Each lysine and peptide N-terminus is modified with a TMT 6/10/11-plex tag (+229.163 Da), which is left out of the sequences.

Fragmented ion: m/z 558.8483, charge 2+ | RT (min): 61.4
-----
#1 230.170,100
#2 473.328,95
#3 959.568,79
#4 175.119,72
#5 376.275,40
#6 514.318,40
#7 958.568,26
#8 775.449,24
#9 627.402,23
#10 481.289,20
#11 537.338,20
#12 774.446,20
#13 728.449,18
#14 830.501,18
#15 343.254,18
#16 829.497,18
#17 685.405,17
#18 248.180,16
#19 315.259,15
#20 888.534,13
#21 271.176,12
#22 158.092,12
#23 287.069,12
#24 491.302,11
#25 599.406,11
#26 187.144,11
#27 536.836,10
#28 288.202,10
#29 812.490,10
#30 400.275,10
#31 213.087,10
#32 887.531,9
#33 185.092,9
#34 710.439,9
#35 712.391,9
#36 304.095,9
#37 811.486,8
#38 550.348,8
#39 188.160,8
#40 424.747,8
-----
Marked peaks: y1-NH3 = 158.092 | y1 = 175.119 | cleaved tag = 230.170 | y2-NH3 = 271.176 | y2 = 288.202 | a1 = 315.259 | b1 = 343.254 | b2 = 400.275 | b3 = 514.318 | a4 = 599.406 | b4 = 627.402 | b5-H2O = 710.439 | b5 = 728.449 | y7 = 774.446 | b6-H2O = 811.486 | b6 = 829.497 | b6 iso1 = 830.501
Possible identities:
1. LGNLTTLR, 99%
Calculated monoisotopic mass: 1115.6865 Da; Precursor mass error: -4.0 ppm; Matched intensity: 47%; Backbone bonds with an ion: 7 of 7; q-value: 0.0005; Protein: Tubulin-specific chaperone E (Tbce, A1Z6J5); Location: 282-289

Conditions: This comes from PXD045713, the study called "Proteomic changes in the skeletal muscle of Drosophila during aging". The analysed material came from Drosophila melanogaster. Sample details: run type: fraction series; strain: w1118; material: thorax (skeletal muscle), male; mixed conditions: age 1 week and 8 weeks; fraction: 8. The proteins were cleaved with trypsin. Data were collected with HCD fragmentation on Orbitrap Fusion.